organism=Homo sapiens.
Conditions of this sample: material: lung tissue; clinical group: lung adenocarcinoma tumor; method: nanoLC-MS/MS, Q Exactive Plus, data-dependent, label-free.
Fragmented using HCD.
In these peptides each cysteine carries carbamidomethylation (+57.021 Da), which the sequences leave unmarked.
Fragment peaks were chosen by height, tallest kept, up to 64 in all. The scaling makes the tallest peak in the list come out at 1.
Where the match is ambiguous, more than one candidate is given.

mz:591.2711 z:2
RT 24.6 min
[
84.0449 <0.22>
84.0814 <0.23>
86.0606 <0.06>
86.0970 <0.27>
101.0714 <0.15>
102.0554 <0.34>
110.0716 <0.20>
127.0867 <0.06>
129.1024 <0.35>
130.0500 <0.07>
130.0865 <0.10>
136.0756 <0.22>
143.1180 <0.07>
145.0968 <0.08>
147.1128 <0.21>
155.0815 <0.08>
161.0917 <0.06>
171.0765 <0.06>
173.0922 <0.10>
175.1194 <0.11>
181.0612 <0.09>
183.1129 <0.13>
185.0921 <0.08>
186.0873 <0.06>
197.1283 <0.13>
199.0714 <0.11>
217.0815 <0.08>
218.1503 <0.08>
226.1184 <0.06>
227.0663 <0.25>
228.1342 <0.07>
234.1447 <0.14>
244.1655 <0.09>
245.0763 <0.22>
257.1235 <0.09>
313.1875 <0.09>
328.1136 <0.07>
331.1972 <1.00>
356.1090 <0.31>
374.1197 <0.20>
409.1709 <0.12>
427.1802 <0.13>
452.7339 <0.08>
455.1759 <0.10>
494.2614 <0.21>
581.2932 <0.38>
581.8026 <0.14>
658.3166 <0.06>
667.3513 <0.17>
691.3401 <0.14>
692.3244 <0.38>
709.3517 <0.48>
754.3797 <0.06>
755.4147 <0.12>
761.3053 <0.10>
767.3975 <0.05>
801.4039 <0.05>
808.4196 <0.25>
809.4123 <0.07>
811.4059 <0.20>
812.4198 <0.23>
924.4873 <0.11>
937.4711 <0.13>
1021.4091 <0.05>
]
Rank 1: EDEVQSYPSK
Estimated confidence: 99%
Lower-ranked matches: none found
PTMs: none
Elemental formula: C50H76N12O21
Calculated mass: 1180.5248 Da
Explained intensity: 62%
From protein: Claudin-18 (CLDN18, P56856)
Protein positions: 248-257
Taxon: Homo sapiens
Neutral mass: 1180.528 Da
Annotated peaks: [(84.0449, "immonium E-H2O"), (84.0814, "immonium K-NH3"), (101.0714, "immonium Q"), (102.0554, "a1"), (129.1024, "y1-H2O"), (130.0865, "y1-NH3"), (136.0756, "immonium Y"), (147.1128, "y1"), (185.0921, "internal PS"), (217.0815, "a2"), (227.0663, "b2-H2O"), (228.1342, "internal VQ"), (234.1447, "y2"), (245.0763, "b2"), (313.1875, "y3-H2O"), (331.1972, "y3"), (356.1090, "b3-H2O"), (374.1197, "b3"), (455.1759, "b4-H2O"), (494.2614, "y4"), (581.2932, "y5"), (691.3401, "y6-H2O"), (692.3244, "y6-NH3"), (709.3517, "y6"), (808.4196, "y7"), (937.4711, "y8")]